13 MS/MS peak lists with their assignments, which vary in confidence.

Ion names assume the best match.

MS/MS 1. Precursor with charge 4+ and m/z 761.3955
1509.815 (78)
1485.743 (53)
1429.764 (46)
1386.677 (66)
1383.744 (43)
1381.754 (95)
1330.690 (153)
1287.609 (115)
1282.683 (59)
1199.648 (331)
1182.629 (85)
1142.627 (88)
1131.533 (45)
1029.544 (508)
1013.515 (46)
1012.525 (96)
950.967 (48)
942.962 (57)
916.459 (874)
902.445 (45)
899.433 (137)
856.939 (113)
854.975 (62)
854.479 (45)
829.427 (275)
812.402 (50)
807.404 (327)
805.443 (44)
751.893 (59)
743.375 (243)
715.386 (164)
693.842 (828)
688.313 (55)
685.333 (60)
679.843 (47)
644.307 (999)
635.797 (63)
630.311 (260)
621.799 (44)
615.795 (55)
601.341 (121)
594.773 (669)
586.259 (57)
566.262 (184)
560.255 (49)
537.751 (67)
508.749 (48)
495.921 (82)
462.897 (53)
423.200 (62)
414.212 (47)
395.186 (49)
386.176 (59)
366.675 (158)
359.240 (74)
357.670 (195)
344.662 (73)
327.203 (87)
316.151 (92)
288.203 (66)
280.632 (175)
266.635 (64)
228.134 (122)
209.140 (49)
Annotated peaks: -
Interpretation: no peptide assigned
Measured neutral mass: 3041.553 Da

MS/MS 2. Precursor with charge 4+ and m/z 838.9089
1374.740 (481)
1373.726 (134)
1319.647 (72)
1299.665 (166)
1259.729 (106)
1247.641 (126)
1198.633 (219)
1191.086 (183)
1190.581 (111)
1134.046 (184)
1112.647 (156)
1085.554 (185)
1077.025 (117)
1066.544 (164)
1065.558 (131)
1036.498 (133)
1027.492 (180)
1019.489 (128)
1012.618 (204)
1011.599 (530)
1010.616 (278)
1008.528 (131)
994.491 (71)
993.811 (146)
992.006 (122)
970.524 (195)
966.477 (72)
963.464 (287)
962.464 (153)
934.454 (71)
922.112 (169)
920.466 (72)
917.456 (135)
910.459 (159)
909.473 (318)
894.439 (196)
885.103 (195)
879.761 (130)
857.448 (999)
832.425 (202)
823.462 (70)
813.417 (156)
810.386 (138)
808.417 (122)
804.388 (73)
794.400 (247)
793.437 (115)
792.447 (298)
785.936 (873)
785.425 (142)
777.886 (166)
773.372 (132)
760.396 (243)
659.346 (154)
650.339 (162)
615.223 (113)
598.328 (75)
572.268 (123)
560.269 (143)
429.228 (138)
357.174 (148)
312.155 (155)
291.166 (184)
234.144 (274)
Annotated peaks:
ion	m/z
y(2)	234.144
b(3)	357.174
b(5)	572.268
y(11)²⁺	650.339
y(7)	808.417
y(23)³⁺	885.103
y(16)²⁺	894.439
y(8)	909.473
y(9)	1008.528
y(19)²⁺	1077.025
y(20)²⁺	1134.046
y(21)²⁺	1190.581
y(21)²⁺ isotope	1191.086
y(11)	1299.665
Interpretation: DIQNTQC[Carbamidomethyl]LLNVEHLSAGC[Carbamidomethyl]PH[Carbamidomethyl]VTLQFADSK (confidence 35%); other (confidence 65%)
Measured neutral mass: 3351.606 Da

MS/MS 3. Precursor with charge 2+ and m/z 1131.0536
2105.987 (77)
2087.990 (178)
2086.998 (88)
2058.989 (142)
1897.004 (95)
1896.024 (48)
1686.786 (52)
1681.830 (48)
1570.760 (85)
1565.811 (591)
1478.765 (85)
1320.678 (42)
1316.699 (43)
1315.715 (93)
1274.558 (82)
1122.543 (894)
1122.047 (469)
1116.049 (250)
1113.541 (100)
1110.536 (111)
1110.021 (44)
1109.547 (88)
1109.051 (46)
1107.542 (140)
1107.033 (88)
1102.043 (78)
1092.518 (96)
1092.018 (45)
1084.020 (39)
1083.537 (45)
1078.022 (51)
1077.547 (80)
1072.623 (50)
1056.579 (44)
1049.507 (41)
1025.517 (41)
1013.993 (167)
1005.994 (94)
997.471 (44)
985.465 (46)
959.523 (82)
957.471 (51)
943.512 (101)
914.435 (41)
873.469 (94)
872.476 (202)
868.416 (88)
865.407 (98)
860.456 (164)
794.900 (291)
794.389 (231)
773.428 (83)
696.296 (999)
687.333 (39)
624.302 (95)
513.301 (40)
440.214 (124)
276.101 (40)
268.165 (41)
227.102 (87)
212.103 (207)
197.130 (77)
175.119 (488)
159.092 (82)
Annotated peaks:
ion	m/z
imm(W)	159.092
y(1)	175.119
int(PN)	212.103
b(6)	696.296
y(8)	773.428
y(9)	860.456
y(10)	959.523
y(19)²⁺	1013.993
y(11)	1072.623
prec-H2O²⁺	1122.047
prec-NH3²⁺	1122.543
y(13)	1315.715
y(14)	1478.765
y(15)	1565.811
a(20)	2058.989
b(20)	2086.998
b(20) isotope	2087.990
Interpretation: FSPNLDSYGWLVSGGQSGLVR plus a sodium ion in place of a proton (+21.982 Da), site not determined (confidence 40%); other (confidence 60%)
Measured neutral mass: 2260.093 Da

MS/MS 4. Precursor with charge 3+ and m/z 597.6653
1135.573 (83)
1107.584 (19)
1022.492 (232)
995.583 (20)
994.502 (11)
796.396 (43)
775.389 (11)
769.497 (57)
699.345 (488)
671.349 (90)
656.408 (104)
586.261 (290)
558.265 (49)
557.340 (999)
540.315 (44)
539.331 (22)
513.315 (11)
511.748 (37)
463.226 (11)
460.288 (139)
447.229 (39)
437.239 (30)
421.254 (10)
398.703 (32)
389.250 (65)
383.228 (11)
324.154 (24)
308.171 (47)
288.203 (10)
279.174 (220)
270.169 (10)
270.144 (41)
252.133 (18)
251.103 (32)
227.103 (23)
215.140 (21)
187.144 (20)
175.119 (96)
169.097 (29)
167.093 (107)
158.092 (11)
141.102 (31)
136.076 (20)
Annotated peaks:
ion	m/z
imm(Y)	136.076
int(PA-CO)	141.102
y(1)-NH3	158.092
int(PA)	169.097
y(1)	175.119
int(TL-CO)	187.144
int(TL)	215.140
int(PE)	227.103
int(PAT-H2O)	252.133
int(PAT)	270.144
y(5)-H2O²⁺	270.169
y(5)²⁺	279.174
y(2)	288.203
int(PPE)	324.154
int(PATL)	383.228
y(3)	389.250
b(6)²⁺	398.703
int(LPPE)	437.239
b(7)²⁺	447.229
y(4)	460.288
b(8)²⁺	511.748
y(5)-H2O	539.331
y(5)-NH3	540.315
y(5)	557.340
a(4)	558.265
b(4)	586.261
y(6)	656.408
a(5)	671.349
b(5)	699.345
y(7)	769.497
b(6)	796.396
a(8)	994.502
y(9)	995.583
b(8)	1022.492
a(9)	1107.584
b(9)	1135.573
Interpretation: [Carbamidomethyl]-DYLHLPPEIVPATLR (confidence 40%); DYLH[Carbamidomethyl]LPPEIVPATLR (confidence 25%); D[Carbamidomethyl]YLHLPPEIVPATLR (confidence 10%); other (confidence 25%)
Positional isomers that this scan does not fully resolve.
Measured neutral mass: 1789.974 Da

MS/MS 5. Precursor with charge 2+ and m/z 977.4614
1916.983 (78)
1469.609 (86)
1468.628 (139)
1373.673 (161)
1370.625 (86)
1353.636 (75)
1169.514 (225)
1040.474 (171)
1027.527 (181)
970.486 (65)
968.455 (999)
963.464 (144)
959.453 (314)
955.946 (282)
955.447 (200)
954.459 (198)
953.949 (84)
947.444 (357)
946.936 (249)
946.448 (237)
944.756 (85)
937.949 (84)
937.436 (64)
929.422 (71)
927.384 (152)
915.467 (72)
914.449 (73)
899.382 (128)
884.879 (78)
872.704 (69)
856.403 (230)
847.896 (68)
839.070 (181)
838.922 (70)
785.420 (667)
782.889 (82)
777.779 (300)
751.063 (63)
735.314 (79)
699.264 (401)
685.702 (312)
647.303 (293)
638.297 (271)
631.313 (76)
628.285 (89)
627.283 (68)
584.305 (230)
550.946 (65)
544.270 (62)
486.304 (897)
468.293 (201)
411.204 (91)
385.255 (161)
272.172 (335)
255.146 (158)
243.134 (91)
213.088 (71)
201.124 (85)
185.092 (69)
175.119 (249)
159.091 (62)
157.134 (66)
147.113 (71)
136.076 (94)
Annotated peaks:
ion	m/z
y(1)	175.119
int(PS)	185.092
b(2)	243.134
y(2)-NH3	255.146
y(2)	272.172
y(3)	385.255
y(4)-H2O	468.293
y(4)	486.304
y(5)-NH3	584.305
b(6)	699.264
y(7)	785.420
y(15)-NH3²⁺	847.896
y(15)²⁺	856.403
a(8)	899.382
y(8)	914.449
b(8)	927.384
prec-H2O²⁺	968.455
y(9)	1027.527
b(9)	1040.474
b(10)	1169.514
b(13)	1468.628
Interpretation: IEFGVDEVIEPSDTLPR with a calcium ion in place of two protons (+37.947 Da); the site is not settled (confidence 90%)
Source protein: Ubiquitin carboxyl-terminal hydrolase 10 (USP10, Q14694)
Measured neutral mass: 1952.908 Da

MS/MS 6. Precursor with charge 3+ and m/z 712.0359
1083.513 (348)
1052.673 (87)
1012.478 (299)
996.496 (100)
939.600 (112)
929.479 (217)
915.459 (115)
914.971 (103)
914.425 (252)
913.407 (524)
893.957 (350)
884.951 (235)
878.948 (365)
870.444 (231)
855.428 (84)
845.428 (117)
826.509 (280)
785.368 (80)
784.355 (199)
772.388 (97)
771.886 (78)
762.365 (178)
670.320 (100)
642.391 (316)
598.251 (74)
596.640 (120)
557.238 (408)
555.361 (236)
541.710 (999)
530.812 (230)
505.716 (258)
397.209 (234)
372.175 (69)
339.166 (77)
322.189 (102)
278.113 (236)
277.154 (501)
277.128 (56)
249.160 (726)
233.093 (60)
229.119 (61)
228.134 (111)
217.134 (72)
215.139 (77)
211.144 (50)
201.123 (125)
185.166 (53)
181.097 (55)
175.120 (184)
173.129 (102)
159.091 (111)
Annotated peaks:
ion	m/z
y(1)	175.120
a(2)	249.160
b(2)	277.154
y(5)	555.361
y(6)	642.391
y(14)²⁺	771.886
y(14)²⁺ isotope	772.388
y(8)	826.509
y(15)²⁺	845.428
y(16)-H2O²⁺	884.951
y(16)²⁺	893.957
y(17)²⁺	929.479
y(9)	939.600
y(10)	1052.673
Interpretation: LYAPFYSSDILIASPLGLR, carrying a calcium ion in place of two protons (+37.947 Da) at an undetermined site (confidence 90%)
Source protein: U3 small nucleolar RNA-associated protein 25 homolog (UTP25, Q68CQ4)
Measured neutral mass: 2133.086 Da

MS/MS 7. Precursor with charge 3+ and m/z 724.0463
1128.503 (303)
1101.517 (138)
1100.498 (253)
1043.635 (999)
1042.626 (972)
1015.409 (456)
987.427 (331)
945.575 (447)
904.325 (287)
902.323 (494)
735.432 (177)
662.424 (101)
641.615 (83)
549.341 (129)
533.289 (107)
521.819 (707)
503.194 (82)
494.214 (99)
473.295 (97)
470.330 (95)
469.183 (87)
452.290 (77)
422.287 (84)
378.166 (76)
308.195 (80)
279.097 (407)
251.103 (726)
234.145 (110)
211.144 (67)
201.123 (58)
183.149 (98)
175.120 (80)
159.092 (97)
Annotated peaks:
ion	m/z
int(LP-CO)	183.149
int(LP)	211.144
y(2)	234.145
a(2)	251.103
b(2)	279.097
int(LPP)	308.195
b(3)	378.166
y(8)²⁺	473.295
y(9)²⁺	521.819
int(PPLLQ)	549.341
int(PPLLQL)	662.424
y(6)	735.432
b(7)	902.323
y(8)	945.575
b(8)	1015.409
y(9)	1042.626
y(9) isotope	1043.635
a(9)	1100.498
b(9)	1128.503
Interpretation: DYVLDC[Carbamidomethyl]NILPPLLQLFSK + a sodium ion in place of a proton (+21.982 Da) (site open) (confidence 40%); other (confidence 60%)
Measured neutral mass: 2169.117 Da

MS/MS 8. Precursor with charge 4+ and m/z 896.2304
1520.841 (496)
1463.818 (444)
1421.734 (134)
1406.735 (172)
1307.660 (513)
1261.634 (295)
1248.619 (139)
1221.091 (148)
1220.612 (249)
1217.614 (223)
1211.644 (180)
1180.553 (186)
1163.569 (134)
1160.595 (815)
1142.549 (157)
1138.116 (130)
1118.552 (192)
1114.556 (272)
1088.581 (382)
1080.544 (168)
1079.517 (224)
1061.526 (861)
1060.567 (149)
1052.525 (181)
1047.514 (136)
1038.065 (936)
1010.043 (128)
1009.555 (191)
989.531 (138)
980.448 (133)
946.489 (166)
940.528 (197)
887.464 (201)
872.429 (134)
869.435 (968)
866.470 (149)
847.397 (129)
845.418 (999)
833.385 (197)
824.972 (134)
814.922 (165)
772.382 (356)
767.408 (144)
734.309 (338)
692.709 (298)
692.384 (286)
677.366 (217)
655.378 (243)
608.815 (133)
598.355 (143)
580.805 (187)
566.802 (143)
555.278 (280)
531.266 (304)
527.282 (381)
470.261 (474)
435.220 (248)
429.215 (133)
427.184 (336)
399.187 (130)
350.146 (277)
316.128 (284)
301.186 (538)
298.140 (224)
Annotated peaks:
ion	m/z
int(PAE)	298.140
y(2)	301.186
int(PHD)	350.146
int(TPAE)	399.187
int(PAEE)	427.184
y(4)	527.282
b(10)²⁺	531.266
int(PAEEK)	555.278
b(11)²⁺	580.805
y(5)	655.378
b(6)	677.366
y(17)³⁺	692.384
int(PIEIQW)	767.408
y(13)²⁺	824.972
y(7)	940.528
b(9)	946.489
y(16)²⁺	989.531
y(17)²⁺	1038.065
b(10)	1061.526
y(18)²⁺	1088.581
y(19)²⁺	1138.116
b(11)	1160.595
y(20)²⁺	1211.644
b(12)	1307.660
b(13)	1406.735
y(12)	1520.841
Interpretation: TLLPHDPTADVFVTPAEEKPIEIQWVKPEPK[Carbamidomethyl] (confidence 25%); TLLPHDPTADVFVTPAEEKPIEIQWVK[Carbamidomethyl]PEPK (confidence 5%); other (confidence 70%)
Positional isomers that this scan does not fully resolve.
Measured neutral mass: 3580.892 Da

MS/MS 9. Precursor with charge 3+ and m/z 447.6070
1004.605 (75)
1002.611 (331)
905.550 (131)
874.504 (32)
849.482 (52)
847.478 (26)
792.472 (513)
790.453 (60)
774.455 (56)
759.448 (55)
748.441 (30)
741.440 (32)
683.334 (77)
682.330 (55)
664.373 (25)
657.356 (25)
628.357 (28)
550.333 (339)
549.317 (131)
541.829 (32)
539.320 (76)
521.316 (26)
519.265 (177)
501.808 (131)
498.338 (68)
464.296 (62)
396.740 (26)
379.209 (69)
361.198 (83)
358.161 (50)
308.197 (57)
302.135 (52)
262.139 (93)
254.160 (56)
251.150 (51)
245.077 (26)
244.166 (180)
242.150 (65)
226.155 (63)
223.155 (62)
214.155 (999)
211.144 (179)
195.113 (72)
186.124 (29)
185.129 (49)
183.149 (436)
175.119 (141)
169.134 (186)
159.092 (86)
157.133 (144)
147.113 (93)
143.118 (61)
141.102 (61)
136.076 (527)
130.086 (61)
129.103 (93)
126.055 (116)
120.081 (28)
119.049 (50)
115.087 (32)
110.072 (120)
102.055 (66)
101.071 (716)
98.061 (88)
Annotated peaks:
ion	m/z
a(1)	101.071
y(1)-H2O	129.103
y(1)-NH3	130.086
y(1)	147.113
int(LP-CO)	183.149
int(PP)	195.113
int(LP)	211.144
a(2)	214.155
y(2)-H2O	226.155
b(2)	242.150
y(2)	244.166
int(PR)	254.160
int(LPP)	308.197
y(7)²⁺	396.740
int(PLPR)	464.296
y(9)²⁺	501.808
y(5)	539.320
int(PRPPT)	549.317
y(10)²⁺	550.333
y(7)-H2O	774.455
y(7)	792.472
y(8)	905.550
y(9)	1002.611
Interpretation: [Carbamidomethyl]-ALPPLPRPPTPK (confidence 65%); other (confidence 35%)
Measured neutral mass: 1339.799 Da

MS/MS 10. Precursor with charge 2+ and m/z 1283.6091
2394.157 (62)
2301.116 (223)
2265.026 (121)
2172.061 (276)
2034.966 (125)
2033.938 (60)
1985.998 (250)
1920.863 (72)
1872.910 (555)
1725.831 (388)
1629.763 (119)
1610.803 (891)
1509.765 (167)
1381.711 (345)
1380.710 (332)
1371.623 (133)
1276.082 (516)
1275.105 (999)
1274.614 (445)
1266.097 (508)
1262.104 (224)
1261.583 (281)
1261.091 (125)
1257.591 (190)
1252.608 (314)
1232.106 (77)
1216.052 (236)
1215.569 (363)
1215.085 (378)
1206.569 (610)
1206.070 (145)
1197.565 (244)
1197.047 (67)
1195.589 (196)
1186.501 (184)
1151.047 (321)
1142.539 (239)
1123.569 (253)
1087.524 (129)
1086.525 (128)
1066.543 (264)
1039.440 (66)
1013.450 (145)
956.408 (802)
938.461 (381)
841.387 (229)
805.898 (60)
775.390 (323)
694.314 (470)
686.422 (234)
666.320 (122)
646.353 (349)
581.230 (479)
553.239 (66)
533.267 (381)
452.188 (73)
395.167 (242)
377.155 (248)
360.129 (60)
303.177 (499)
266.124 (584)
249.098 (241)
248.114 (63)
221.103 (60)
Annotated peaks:
ion	m/z
b(2)-H2O	248.114
b(2)-NH3	249.098
b(2)	266.124
y(2)	303.177
b(3)-H2O	377.155
b(3)	395.167
b(4)	452.188
y(4)	533.267
a(5)	553.239
b(5)	581.230
y(5)	646.353
a(6)	666.320
b(6)	694.314
y(6)	775.390
y(12)²⁺	805.898
b(7)	841.387
y(7)	938.461
b(8)	956.408
b(9)-H2O	1039.440
y(8)	1066.543
y(17)²⁺	1086.525
y(18)-NH3²⁺	1142.539
y(18)²⁺	1151.047
b(10)	1186.501
y(9)	1195.589
y(19)-H2O²⁺	1206.070
y(19)-NH3²⁺	1206.569
y(19)²⁺	1215.085
prec-H2O²⁺	1274.614
prec-NH3²⁺	1275.105
b(11)	1371.623
y(10)	1380.710
y(10) isotope	1381.711
y(11)	1509.765
y(12)	1610.803
y(13)	1725.831
y(14)	1872.910
b(15)	1920.863
y(15)	1985.998
b(16)	2033.938
y(17)	2172.061
y(18)	2301.116
Interpretation: HQEGEIFDTEK[Carbamidomethyl]EKYEITEQR (confidence 55%); HQEGEIFDTEKEK[Carbamidomethyl]YEITEQR (confidence 15%); other (confidence 30%)
Positional isomers that this scan does not fully resolve.
Measured neutral mass: 2565.204 Da

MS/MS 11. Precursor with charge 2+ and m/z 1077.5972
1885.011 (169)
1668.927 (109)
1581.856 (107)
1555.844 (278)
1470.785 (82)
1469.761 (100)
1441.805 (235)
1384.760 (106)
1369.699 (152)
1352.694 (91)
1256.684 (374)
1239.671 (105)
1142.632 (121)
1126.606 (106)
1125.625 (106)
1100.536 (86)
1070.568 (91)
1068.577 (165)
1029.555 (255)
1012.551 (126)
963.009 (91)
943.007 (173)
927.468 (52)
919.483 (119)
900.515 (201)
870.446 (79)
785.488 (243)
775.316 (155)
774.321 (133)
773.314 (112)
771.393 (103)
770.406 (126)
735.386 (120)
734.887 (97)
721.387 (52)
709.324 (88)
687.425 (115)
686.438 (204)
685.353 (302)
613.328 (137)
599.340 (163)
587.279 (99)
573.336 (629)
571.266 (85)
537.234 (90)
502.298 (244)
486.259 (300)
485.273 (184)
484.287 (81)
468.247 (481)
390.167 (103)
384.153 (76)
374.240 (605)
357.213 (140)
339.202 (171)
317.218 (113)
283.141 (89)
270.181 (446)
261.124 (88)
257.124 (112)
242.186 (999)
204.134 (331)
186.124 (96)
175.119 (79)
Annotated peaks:
ion	m/z
y(2)-H2O	186.124
y(2)	204.134
a(2)	242.186
int(AQG)	257.124
b(2)	270.181
y(3)	317.218
b(3)-H2O	339.202
b(3)	357.213
y(4)	374.240
b(4)-H2O	468.247
y(5)-NH3	485.273
b(4)	486.259
y(5)	502.298
y(6)	573.336
b(5)	599.340
b(12)²⁺	685.353
b(13)²⁺	734.887
b(13)²⁺ isotope	735.386
b(7)	770.406
y(8)	785.488
y(9)	900.515
b(17)²⁺	919.483
y(18)²⁺	943.007
b(9)	1012.551
y(10)	1029.555
prec-H2O²⁺	1068.577
b(10)	1125.625
y(11)	1142.632
y(12)-NH3	1239.671
y(12)	1256.684
b(12)	1369.699
y(14)	1441.805
y(15)	1555.844
b(14)	1581.856
y(16)	1668.927
y(18)	1885.011
Interpretation: [Carbamidomethyl]-VISELNGKNIEDVIAQGIGK (confidence 70%); other (confidence 30%)
Measured neutral mass: 2153.180 Da

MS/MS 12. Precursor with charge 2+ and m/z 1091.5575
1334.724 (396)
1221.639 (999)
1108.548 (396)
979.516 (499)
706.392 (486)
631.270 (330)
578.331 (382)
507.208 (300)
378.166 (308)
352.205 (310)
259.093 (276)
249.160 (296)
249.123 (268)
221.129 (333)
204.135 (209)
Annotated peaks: -
Interpretation: unassigned
Measured neutral mass: 2181.100 Da

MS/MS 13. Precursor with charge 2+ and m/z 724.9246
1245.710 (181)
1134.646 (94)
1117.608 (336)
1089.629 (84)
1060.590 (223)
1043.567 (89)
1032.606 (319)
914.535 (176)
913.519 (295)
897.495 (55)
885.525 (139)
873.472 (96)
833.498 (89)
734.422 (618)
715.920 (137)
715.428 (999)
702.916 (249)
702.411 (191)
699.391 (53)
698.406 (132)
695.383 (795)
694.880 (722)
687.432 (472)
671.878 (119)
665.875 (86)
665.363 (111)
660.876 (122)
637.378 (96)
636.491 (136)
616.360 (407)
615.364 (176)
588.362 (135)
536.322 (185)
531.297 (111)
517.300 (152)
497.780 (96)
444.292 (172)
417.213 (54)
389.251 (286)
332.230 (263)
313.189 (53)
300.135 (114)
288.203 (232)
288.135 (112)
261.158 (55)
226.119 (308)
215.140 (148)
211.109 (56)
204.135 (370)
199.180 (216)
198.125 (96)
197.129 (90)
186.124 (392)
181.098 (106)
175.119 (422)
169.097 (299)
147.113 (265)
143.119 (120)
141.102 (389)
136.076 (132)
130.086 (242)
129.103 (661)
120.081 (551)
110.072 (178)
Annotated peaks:
ion	m/z
imm(F)	120.081
y(1)-H2O	129.103
y(1)-NH3	130.086
y(1)	147.113
int(VNV)	313.189
y(2)	332.230
y(3)	389.251
y(4)	536.322
a(5)	588.362
b(5)	616.360
y(5)	637.378
a(6)	687.432
b(6)-NH3	698.406
b(6)	715.428
prec-H2O²⁺	715.920
y(6)	734.422
y(7)	833.498
b(8)	913.519
y(8)-H2O	914.535
a(9)	1032.606
b(9)-NH3	1043.567
b(9)	1060.590
a(10)	1089.629
b(10)	1117.608
Interpretation: RFVNVVPTFGK[Carbamidomethyl]K (confidence 60%); RFVNVVPTFGKK[Carbamidomethyl] (confidence 10%); other (confidence 30%)
Positional isomers that this scan does not fully resolve.
Measured neutral mass: 1447.835 Da

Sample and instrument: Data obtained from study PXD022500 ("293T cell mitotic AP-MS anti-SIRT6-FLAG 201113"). The sample was sourced from Homo sapiens. Sample details: strain: HEK293T; material: cells; treatment: paclitaxel (mitotic arrest); time: mitosis; medium: DMEM with 10% fetal bovine serum; extract: anti-FLAG immunoprecipitation, in-gel digest. The protease used was trypsin. Recorded with HCD fragmentation (instrument: Q Exactive HF).